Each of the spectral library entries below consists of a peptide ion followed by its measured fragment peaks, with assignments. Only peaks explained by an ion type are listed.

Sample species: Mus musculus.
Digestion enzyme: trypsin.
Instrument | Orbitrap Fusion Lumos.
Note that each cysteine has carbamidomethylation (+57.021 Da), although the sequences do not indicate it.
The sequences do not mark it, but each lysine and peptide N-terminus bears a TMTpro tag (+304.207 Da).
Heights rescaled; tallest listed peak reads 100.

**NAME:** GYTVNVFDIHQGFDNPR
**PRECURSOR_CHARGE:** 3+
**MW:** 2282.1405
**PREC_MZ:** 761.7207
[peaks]
110.071  56 = imm H
120.081  24 = imm F
136.075  35 = imm Y
158.092  7 = y1-NH3
173.128  15 = internal TV-CO
175.119  36 = y1
186.123  12 = internal VN-CO
201.123  9 = internal TV
214.118  13 = internal VN
229.118  6 = internal DI
230.077  6 = internal DN
251.150  12 = internal IH
255.145  35 = y2-NH3
266.124  12 = internal HQ
272.171  31 = y2
305.214  44 = whole tag
362.168  6 = internal VFD
362.236  18 = b1
369.188  17 = y3-NH3
386.214  76 = y3
448.181  5 = internal QGFD
497.304  9 = a2
501.242  10 = y4
525.299  38 = b2
598.352  7 = a3
608.336  31 = b3-H2O
626.346  98 = b3
648.310  8 = y5
697.420  16 = a4
705.331  70 = y6
707.405  12 = b4-H2O
725.415  62 = b4
811.461  9 = a5
815.378  12 = y7-H2O
816.365  37 = y7-NH3
833.389  62 = y7
839.457  100 = b5
910.531  8 = a6
938.525  38 = b6
970.448  75 = y8
1083.530  37 = y9
1183.594  5 = b8-NH3
1198.557  25 = y10
1200.620  44 = b8
1313.703  6 = b9
1345.626  35 = y11
1444.693  9 = y12
1558.734  12 = y13
END
Chance of being right: 99%

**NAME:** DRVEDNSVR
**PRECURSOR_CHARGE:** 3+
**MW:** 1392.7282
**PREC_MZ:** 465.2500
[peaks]
112.087  10 = imm R-NH3
157.108  5 = y1-H2O
158.092  21 = y1-NH3
175.119  100 = y1
257.160  6 = y2-NH3
274.187  6 = y2
287.135  8 = y5-NH3^2
288.675  6 = b2^2
305.214  26 = whole tag
361.220  4 = y3
392.246  6 = a1
420.241  9 = b1
458.235  9 = y4-NH3
460.244  15 = b5^2
475.262  39 = y4
517.265  8 = b6^2
559.316  10 = b2-NH3
560.780  7 = b7^2
590.289  16 = y5
701.319  6 = y6-H2O
719.331  18 = y6
818.399  18 = y7
957.474  4 = y8-NH3
974.501  14 = y8
END
Chance of being right: 99%

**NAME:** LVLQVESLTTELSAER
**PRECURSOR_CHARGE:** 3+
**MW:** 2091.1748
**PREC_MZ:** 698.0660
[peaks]
173.128  5 = internal SL-CO
175.119  20 = y1
183.112  7 = internal SL-H2O
197.128  8 = internal LT-H2O
200.139  4 = internal QV-CO
201.123  7 = internal SL
213.087  5 = internal TE-H2O
215.139  6 = internal LT
228.134  4 = internal QV
229.118  7 = internal VE
231.097  3 = internal TE
242.149  7 = internal LQ
305.214  18 = whole tag
375.199  5 = y3
390.303  6 = a1
418.298  37 = b1
462.230  14 = y4
489.372  5 = a2
517.367  100 = b2
575.315  22 = y5
602.455  3 = a3
630.451  73 = b3
704.356  15 = y6
730.514  6 = a4
758.509  96 = b4
805.405  27 = y7
857.578  10 = b5
906.453  22 = y8
986.618  5 = b6
1019.538  10 = y9
1055.642  13 = b7-H2O
1088.557  6 = y10-H2O
1217.598  9 = y11-H2O
END
Chance of being right: 99%